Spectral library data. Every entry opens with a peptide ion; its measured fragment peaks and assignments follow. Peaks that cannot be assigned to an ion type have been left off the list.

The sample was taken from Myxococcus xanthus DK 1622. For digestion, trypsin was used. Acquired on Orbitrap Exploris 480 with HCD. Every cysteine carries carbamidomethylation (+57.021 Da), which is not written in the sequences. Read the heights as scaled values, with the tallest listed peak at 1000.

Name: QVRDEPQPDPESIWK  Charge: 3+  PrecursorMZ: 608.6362
305.651 (80) b5-H2O++
314.132 (51) PES internal
314.658 (48) b5++
333.192 (138) y2
354.178 (198) b6-H2O++
354.673 (100) b6-NH3++
363.186 (317) b6++
371.696 (328) y6-NH3++
380.205 (237) y6++
418.206 (375) b7-H2O++
427.212 (240) b7++
482.235 (72) b4-NH3
486.246 (351) y8++
499.261 (60) b4
524.245 (54) b9-H2O++
526.213 (41) PDPES internal
533.312 (95) y4
600.311 (78) a5
602.634 (58) precursor-H2O+++
610.295 (53) b5-H2O
611.279 (483) b5-NH3
613.296 (48) PESIW internal
628.305 (543) b5
639.298 (66) PDPESI internal
662.358 (53) y5
708.336 (50) b6-NH3
725.358 (200) b6
742.385 (91) y6-NH3
759.404 (987) y6
835.409 (63) b7-H2O
836.391 (96) b7-NH3
853.417 (541) b7
874.434 (128) y7
971.483 (1000) y8
1048.469 (39) b9-NH3
1065.493 (52) b9
1082.523 (62) y9-NH3
How sure: near certain, 99%

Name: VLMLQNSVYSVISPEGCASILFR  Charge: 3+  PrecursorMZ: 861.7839
284.125 (39) PEG internal
322.188 (82) y2
344.203 (98) b3
435.268 (107) y3
575.289 (654) y10++
618.806 (301) y11++
635.390 (85) y5
699.384 (63) b6
706.426 (67) y6
769.401 (70) b7-NH3
786.419 (57) b7
866.451 (57) y7
867.468 (97) b8-H2O
885.483 (147) b8
923.479 (314) y8
1048.554 (76) b9
1052.524 (222) y9
1117.570 (263) b10-H2O
1135.599 (117) b10
1149.571 (1000) y10
1216.658 (114) b11-H2O
1236.605 (677) y11
1349.677 (231) y12
How sure: near certain, 99%

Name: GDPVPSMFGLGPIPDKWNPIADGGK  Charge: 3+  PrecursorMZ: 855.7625
261.156 (88) y3
270.109 (348) b3
316.134 (16) PSM internal
341.182 (171) a4
369.177 (130) b4
376.182 (41) y4
447.219 (53) y5
463.203 (16) PSMF internal
633.303 (37) PSMFGL internal
649.334 (40) y12++
657.357 (82) y7
771.396 (30) y8
782.912 (53) y15++
839.453 (21) y16++
867.964 (64) y17++
941.501 (77) y18++
957.487 (19) y9
1007.006 (33) y19++
1050.546 (56) y20++
1085.573 (26) y10
1090.061 (37) y21-H2O++
1090.551 (58) y21-NH3++
1099.066 (1000) y21++
1148.604 (24) y22++
1197.126 (19) y23++
1297.653 (100) y12
1507.782 (33) y14
1564.814 (58) y15
How sure: near certain, 99%